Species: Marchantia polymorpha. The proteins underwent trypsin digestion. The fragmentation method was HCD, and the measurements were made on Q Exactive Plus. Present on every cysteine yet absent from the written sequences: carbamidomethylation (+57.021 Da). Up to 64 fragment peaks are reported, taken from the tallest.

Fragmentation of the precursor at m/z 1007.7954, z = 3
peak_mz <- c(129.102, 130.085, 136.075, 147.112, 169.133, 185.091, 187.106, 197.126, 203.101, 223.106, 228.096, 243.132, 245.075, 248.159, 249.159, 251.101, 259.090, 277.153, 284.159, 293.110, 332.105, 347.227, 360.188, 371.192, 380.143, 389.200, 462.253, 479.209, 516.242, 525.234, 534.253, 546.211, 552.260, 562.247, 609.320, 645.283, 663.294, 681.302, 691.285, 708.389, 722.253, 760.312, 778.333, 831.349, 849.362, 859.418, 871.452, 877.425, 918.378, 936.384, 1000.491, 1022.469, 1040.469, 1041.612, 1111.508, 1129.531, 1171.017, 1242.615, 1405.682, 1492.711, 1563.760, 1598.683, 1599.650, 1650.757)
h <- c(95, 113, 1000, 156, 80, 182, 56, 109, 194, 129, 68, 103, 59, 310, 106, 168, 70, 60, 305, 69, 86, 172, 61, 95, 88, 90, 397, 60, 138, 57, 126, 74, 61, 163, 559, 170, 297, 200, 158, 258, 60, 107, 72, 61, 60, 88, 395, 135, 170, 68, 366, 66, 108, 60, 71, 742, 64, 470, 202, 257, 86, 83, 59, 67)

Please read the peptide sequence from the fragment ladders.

The precursor appears at m/z 1007.7954 with charge 3+; its neutral mass is 3020.364 Da.

Starting from water plus a proton (19.018), the y series reads from the C-terminus:
y1 147.112: +128.094 = K
y2 248.159: +101.047 = T
y3 347.227: +99.068 = V
y4 462.253: +115.026 = D
y5 609.320: +147.067 = F
y6 708.389: +99.069 = V
y7 871.452: +163.063 = Y
y8 1000.491: +129.039 = E
y9 1129.531: +129.040 = E
y10 1242.615: +113.084 = L/I
y11 1405.682: +163.067 = Y
y12 1492.711: +87.029 = S
y13 1563.760: +71.049 = A
Gap from the last y ion to MH+: 1457.61 = an open gap

b series, N-terminal end first, starting from the mass of a proton (1.007):
b2 203.101: +202.094 = maybe A + M, or T + T; order not shown
b? 389.200: +186.099 = maybe W, or S + V; order not shown
b? 552.260: +163.060 = Y
b? 681.302: +129.042 = E
b? 877.425: +196.123 = maybe P + V; order not shown

Joining the ladders at b 877.425 and y 1563.760: 581.19 = an open gap

Sequence with mass gaps: <202.094><186.099>YE<196.123><581.19>ASYLEEYVFDVTK. I and L are not distinguished.

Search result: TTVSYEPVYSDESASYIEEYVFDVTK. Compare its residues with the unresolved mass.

TT accounts for the 202.094 gap (calc. 202.095).
VS accounts for the 186.099 gap (calc. 186.100).
PV accounts for the 196.123 gap (calc. 196.121).
YSDES accounts for the 581.19 gap (calc. 581.197).
Total: 3020.370 Da calculated, 3020.364 Da from the precursor.

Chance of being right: 0.99
Assigned peaks:
m/z 129.102: y1-18
m/z 130.085: y1-17
m/z 136.075: immonium Y
m/z 147.112: y1
m/z 169.133: int PV-28
m/z 185.091: b2-18
m/z 187.106: int VS
m/z 197.126: int PV
m/z 203.101: b2
m/z 223.106: int SY-28
m/z 243.132: int IE
m/z 245.075: int DE
m/z 248.159: y2
m/z 249.159: int YI-28
m/z 251.101: int SY
m/z 259.090: int EE
m/z 277.153: int YI
m/z 284.159: b3-18
m/z 293.110: int YE
m/z 332.105: int SDE
m/z 347.227: y3
m/z 360.188: int PVY
m/z 371.192: b4-18
m/z 380.143: int SYE
m/z 389.200: b4
m/z 462.253: y4
m/z 479.209: int VSYE
m/z 525.234: int YVFD
m/z 534.253: b5-18
m/z 552.260: b5
m/z 562.247: int PVYSD
m/z 609.320: y5
m/z 663.294: b6-18
m/z 681.302: b6
m/z 691.285: int PVYSDE
m/z 708.389: y6
m/z 859.418: b8-18
m/z 871.452: y7
m/z 877.425: b8
m/z 1000.491: y8
m/z 1022.469: b9-18
m/z 1129.531: y9
m/z 1242.615: y10
m/z 1405.682: y11
m/z 1492.711: y12
m/z 1563.760: y13
m/z 1598.683: b15-18